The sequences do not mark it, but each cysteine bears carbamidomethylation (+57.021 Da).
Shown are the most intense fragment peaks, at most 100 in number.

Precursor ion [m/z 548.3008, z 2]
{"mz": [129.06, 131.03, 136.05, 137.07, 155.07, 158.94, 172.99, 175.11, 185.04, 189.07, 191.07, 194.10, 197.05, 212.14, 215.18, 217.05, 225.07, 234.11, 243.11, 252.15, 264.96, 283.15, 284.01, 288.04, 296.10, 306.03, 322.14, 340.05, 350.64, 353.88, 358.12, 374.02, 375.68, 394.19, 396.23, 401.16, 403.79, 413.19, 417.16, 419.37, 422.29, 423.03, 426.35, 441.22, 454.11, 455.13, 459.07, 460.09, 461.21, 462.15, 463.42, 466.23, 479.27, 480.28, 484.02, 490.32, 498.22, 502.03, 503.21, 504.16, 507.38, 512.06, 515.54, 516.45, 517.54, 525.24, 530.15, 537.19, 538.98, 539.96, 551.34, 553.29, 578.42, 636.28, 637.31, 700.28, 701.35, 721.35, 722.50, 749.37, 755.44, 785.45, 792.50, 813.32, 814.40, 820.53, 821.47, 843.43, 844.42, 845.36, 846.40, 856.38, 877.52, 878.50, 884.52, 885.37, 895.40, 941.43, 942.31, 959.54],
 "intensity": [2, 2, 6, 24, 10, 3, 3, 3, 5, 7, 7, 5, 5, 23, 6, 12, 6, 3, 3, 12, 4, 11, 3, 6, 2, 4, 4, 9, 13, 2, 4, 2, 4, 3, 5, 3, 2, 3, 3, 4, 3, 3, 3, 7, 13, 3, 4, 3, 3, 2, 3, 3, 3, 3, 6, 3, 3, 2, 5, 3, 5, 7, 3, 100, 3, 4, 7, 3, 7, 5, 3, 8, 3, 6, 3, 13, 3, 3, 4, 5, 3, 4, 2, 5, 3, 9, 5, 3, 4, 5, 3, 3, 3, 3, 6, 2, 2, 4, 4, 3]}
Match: R(+10.01)ATDVM(+15.99)LAGK(+8.01)
Match confidence: 99%
Modified residues: a heavy SILAC label on R1, oxidation on M6 and a heavy SILAC label on K10 | Calculated monoisotopic mass: 1094.5873 Da | Mass error: -0.2 ppm | Bond coverage: 6 of 9 | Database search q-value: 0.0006 | Protein match: Adenosylhomocysteinase (SAH1, P39954) | Order taken from the database: R1-D4
Fragment matches: 137.07 -> y_1-H2O, 155.07 -> y_1, 194.10 -> y_2-H2O, 212.14 -> y_2, 283.15 -> y_3, 322.14 -> b_3-NH3, 350.64 -> b_6^2+, 396.23 -> y_4, 454.11 -> b_4, 455.13 -> b_4 isotope, 553.29 -> b_5, 700.28 -> b_6, 701.35 -> b_6 isotope, 813.32 -> b_7, 814.40 -> b_7 isotope, 941.43 -> b_9

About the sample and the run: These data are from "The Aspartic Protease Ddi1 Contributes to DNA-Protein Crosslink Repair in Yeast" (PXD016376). Material from Saccharomyces cerevisiae was analysed. Chromatin pellets in 8 M urea, reduced/alkylated, Benzonase plus LysC then trypsin digestion, C18 desalting; 50 cm C18 nano-LC (nLC1000) on Orbitrap Fusion, HCD/EThcD fragmentation, ion-trap MS/MS, SILAC quantification. Peptides were generated by digestion with trypsin. Spectra from Orbitrap Fusion, fragmentation method HCD. Fragment masses are of low resolution, good to about 0.5 m/z.